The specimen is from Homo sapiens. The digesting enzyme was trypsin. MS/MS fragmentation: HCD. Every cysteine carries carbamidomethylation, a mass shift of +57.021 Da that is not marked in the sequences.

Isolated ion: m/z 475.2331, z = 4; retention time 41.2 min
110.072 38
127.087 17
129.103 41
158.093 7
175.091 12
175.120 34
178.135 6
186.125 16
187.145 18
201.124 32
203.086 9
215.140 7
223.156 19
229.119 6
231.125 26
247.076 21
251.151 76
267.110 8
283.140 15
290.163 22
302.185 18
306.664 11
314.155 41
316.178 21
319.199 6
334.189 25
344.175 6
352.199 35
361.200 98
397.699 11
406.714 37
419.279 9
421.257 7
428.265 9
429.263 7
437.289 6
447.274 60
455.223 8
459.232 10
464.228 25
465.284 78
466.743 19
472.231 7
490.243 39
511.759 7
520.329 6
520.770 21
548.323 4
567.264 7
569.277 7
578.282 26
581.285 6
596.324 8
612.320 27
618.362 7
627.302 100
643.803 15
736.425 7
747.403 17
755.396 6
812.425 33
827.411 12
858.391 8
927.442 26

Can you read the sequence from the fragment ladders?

The precursor at m/z 475.2331 with charge 4+ has a neutral mass of 1896.903 Da.

y series, read from the C-terminus, beginning at water plus a proton (19.018):
y1 175.120: +156.102 = R
y2 361.200: +186.080 = W
y3 490.243: +129.043 = E
y4 627.302: +137.059 = H
y5 755.396: +128.094 = K
y6 812.425: +57.029 = G
y7 927.442: +115.017 = D
Beyond the last y ion, up to the whole peptide (MH+): 970.47 = a stretch of undetermined residues

Reading the b ions from the N-terminus, with a proton (1.007) as the start:
b2 251.151: +250.144 = a gap (could be H + L/I, in either order)
b3 352.199: +101.048 = T
b4 465.284: +113.085 = L/I
b5 612.320: +147.036 = M(+15.99)
b7 858.391: +246.071 = a gap (could be D + M, in either order)

b 858.391 plus y 927.442 differs from the neutral mass plus two protons by 113.08 = L/I

Result: [gap 250.144]TLM(ox)[gap 246.071]LDGKHEWR, incomplete where a mass is shown. Any L could be I.

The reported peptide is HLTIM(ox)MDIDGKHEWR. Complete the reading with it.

The gap of 250.144 is HL, calculated 250.143.
The gap of 246.071 is MD, calculated 246.067.
Its calculated mass is 1896.897 Da, and the precursor gives 1896.903.

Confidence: very high, 98%
Fragment annotation: 627.30: y4 | 361.20: y2 | 465.28: b4 | 251.15: b2 | 447.27: b4-H2O | 314.16: y4 2+ | 490.24: y3 | 110.07: imm(H) | 406.71: y6 2+ | 352.20: b3 | 175.12: y1 | 812.43: y6 | 201.12: internal DI-CO | 612.32: b5 | 927.44: y7 | 578.28: y9 2+ | 334.19: b3-H2O | 464.23: y7 2+ | 247.08: internal MD | 520.77: y8 2+ | 223.16: a2 | 187.15: internal LT-CO | 186.13: internal GK | 643.80: y10 2+ | 306.66: b5 2+ | 459.23: prec-CH4SO 4+ | 267.11: internal HE | 858.39: b7 | 455.22: y7-H2O 2+ | 569.28: y9-H2O 2+ | 472.23: y3-H2O | 215.14: internal LT | 511.76: y8-H2O 2+ | 158.09: y1-NH3 | 229.12: internal DI | 581.29: internal KHEW | 755.40: y5 | 437.29: a4 | 344.18: y2-NH3 | 548.32: b5-CH4SO